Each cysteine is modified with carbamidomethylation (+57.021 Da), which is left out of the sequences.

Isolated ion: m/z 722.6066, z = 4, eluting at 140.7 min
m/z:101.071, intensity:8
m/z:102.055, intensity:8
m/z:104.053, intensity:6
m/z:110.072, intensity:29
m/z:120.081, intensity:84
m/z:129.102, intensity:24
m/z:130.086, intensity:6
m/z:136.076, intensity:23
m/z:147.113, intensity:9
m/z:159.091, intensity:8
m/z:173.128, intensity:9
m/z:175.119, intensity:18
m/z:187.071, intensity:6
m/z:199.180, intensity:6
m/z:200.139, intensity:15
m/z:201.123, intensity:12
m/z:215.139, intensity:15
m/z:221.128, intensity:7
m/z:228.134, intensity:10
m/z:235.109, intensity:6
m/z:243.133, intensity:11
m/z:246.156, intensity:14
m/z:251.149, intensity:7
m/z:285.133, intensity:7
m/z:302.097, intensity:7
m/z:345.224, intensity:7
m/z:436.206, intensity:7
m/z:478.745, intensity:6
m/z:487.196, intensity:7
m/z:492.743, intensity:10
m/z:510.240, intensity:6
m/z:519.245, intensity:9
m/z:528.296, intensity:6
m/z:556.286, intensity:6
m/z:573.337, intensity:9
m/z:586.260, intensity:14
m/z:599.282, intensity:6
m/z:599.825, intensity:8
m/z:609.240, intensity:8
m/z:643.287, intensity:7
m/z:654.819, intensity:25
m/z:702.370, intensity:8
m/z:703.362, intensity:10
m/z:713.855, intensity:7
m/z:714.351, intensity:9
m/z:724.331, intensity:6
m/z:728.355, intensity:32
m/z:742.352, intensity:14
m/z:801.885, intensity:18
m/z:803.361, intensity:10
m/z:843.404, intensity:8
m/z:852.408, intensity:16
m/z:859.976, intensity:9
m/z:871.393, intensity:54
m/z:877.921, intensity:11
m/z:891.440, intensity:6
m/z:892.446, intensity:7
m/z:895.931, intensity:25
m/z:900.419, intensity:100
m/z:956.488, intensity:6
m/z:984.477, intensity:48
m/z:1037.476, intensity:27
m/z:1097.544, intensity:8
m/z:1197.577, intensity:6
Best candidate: FSDHVGVEILSTFFGTLHPGFYSSSR
Probability correct: 99%
Modified residues: none
Theoretical neutral mass: 2886.3977 Da
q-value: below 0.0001
Observed mass: 2886.397 Da
Fragment annotation:
y1: 175.119
y5: 599.282
y7: 803.361
y8: 900.419
y9: 1037.476
y9++: 519.245
y12++: 654.819
y13++: 728.355
y14++: 801.885
y15++: 852.408
y16++: 895.931
b2: 235.109
b4: 487.196
b5: 586.260
b6: 643.287
b7: 742.352
b8: 871.393
b8++: 436.206
b9: 984.477
b9++: 492.743
b10: 1097.544
y9-H2O++: 510.240
y15-H2O++: 843.404
b7-H2O: 724.331
a9: 956.488
int(LS-CO): 173.128
int(LS): 201.123
int(TL): 215.139
int(EI): 243.133
int(LH): 251.149
immonium E: 102.055
immonium H: 110.072
immonium F: 120.081
immonium Y: 136.076

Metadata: This sample is of Mus musculus origin. Recorded for this sample: genotype: wild type; material: bladder; extract: integral membrane fraction (carbonate-extracted); time: adult. Proteolysis was carried out with trypsin.